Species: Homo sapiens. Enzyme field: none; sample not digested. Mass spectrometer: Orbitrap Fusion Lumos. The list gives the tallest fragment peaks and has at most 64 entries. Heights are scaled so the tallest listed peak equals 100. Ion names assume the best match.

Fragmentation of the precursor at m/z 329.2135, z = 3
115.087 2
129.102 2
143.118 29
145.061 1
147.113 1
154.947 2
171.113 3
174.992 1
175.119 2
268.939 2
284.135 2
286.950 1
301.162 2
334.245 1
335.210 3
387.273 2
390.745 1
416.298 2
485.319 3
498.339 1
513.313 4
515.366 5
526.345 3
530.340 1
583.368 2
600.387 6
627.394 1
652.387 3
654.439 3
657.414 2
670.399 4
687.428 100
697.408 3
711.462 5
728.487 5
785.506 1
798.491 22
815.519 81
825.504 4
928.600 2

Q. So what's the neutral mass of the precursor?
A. By the relation M = (m/z − 1.00728) × 3, M is 984.619 Da.

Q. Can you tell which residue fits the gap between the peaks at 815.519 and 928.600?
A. With a residue mass of 113.084, leucine or isoleucine (L/I) matches the gap of 113.081.

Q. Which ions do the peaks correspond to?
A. 129.10 is y1-H2O | 143.12 is a2 | 145.06 is int SG | 147.11 is y1 | 171.11 is b2 | 301.16 is int SGR | 416.30 is y3 | 498.34 is y4-NH3 | 515.37 is y4 | 654.44 is y5-NH3 | 711.46 is y6-NH3 | 728.49 is y6 | 798.49 is y7-NH3 | 815.52 is y7 | 928.60 is y8

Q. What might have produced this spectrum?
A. {"GLSGRVLRK": 0.99}

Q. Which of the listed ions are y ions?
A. y1, y3, y4, y6, y7 and y8.

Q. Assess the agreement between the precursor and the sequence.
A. The m/z calculates to 329.2137, so the error is -0.6 ppm.

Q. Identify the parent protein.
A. Pachytene checkpoint protein 2 homolog (TRIP13, Q15645), residues 382 to 390.

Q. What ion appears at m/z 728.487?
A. You are looking at y6 at m/z 728.487, which corresponds to the last 6 residues (GRVLRK), charge 1+.